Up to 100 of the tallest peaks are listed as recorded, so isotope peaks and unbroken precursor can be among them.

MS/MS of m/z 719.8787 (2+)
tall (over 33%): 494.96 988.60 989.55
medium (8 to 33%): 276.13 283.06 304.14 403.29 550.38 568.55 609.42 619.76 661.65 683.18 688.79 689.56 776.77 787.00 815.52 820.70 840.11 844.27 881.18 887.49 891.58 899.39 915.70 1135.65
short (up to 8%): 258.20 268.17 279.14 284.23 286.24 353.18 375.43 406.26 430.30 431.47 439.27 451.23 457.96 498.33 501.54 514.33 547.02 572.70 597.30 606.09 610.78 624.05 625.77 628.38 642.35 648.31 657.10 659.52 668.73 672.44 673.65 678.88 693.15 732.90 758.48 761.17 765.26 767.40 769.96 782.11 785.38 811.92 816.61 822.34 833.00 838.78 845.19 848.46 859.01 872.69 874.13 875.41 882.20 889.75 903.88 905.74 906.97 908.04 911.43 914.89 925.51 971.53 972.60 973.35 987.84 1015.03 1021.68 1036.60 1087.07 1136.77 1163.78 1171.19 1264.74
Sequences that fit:
#1 (+27.99)-FQFPGKPGIYTR (moderate)
Ions assigned:
mz,ion
988.60,y_9
989.55,y_9 isotope
494.96,y_9 2+
568.55,y_10 2+
304.14,b_2
891.58,y_8
609.42,y_5
887.49,b_8
1135.65,y_10
276.13,a_2 or y_2
439.27,y_3
258.20,y_2-H2O
451.23,b_3
972.60,a_9
286.24,b_2-H2O
1136.77,y_10 isotope
1264.74,b_11
971.53,y_9-NH3

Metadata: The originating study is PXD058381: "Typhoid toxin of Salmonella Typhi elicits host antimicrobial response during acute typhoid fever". The sample was obtained from Homo sapiens. The sample: material: blood plasma, immunodepleted of 14 abundant proteins. Digestion of the proteins employed trypsin. Precursors were fragmented using CID; instrument: LTQ Orbitrap Elite. Fragment masses are of low resolution, good to about 0.5 m/z.